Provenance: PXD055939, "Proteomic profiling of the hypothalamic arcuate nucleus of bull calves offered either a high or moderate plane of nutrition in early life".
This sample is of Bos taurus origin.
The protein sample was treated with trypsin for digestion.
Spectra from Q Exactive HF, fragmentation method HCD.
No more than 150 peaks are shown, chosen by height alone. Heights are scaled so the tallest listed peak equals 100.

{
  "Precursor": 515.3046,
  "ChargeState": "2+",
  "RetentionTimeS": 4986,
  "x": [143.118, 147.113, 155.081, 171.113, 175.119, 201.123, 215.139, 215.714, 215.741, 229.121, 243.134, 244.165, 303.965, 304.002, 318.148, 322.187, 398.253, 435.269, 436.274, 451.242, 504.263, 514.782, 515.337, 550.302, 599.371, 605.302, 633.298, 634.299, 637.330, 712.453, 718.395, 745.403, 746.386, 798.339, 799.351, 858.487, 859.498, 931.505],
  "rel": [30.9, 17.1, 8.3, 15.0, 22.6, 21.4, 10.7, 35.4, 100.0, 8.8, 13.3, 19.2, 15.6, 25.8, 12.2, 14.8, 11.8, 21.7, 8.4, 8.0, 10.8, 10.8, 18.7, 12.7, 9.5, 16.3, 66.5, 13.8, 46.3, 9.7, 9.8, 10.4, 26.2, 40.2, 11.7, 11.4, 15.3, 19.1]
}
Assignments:
mz,ion
147.113,y1 +K
244.165,y2 +P
599.371,y5 +LEL
712.453,y6 +I
859.498,y7 +M(ox)
171.113,b2 +GL
318.148,b3 +M(ox)
143.118,a2
Putative IDs:
  GLM(ox)ILELPK (very strong, 99%)
Chemical formula: C47H84N10O13S | Mass error: +0.6 ppm | Matched intensity: 17% | Backbone bonds with an ion: 5 of 8 | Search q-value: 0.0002 | Precursor neutral mass: 1028.595 Da | Order not fixed by the main ion series: G1-L2, L5-L7